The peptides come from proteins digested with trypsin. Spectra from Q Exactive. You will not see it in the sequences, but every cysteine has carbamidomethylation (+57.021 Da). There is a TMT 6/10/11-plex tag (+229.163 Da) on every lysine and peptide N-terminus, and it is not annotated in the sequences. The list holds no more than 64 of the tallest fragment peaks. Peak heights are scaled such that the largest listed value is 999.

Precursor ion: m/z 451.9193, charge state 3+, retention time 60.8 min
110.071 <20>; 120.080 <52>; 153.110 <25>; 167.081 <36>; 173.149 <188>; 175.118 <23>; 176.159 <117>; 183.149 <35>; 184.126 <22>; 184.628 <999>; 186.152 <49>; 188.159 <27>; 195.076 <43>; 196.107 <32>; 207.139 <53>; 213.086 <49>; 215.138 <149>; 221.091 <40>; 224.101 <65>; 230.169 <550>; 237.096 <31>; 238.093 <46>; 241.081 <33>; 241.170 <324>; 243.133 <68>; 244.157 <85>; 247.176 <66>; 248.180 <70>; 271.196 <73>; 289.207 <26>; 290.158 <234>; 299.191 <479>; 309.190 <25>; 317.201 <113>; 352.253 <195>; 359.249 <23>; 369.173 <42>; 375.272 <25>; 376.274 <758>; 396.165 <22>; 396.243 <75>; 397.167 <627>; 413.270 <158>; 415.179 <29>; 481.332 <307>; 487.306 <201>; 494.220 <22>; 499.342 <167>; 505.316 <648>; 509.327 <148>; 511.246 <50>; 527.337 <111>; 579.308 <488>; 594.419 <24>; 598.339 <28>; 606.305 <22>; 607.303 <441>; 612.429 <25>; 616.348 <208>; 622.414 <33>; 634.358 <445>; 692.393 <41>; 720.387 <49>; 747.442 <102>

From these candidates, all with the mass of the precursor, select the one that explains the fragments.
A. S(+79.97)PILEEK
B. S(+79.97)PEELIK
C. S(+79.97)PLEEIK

A (S(+79.97)PILEEK).

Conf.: almost certain
Peaks accounted for: {"y1 +K": 376.274, "y2 +E": 505.316, "y3 +E": 634.358, "y4 +L": 747.442, "b1 +S(+79.97)": 397.167, "b2 +P": 494.220, "b3 +I": 607.303, "b4 +L": 720.387, "y1-NH3": 359.249, "y2-H2O": 487.306, "y2-H2O++": 244.157, "y3-H2O": 616.348, "b2-H3PO4": 396.243, "b3-H3PO4": 509.327, "b4-H3PO4": 622.414, "a1": 369.173, "a3": 579.308, "a4": 692.393, "int(LE-CO)": 215.138, "int(LE)": 243.133, "tag ion": 230.169}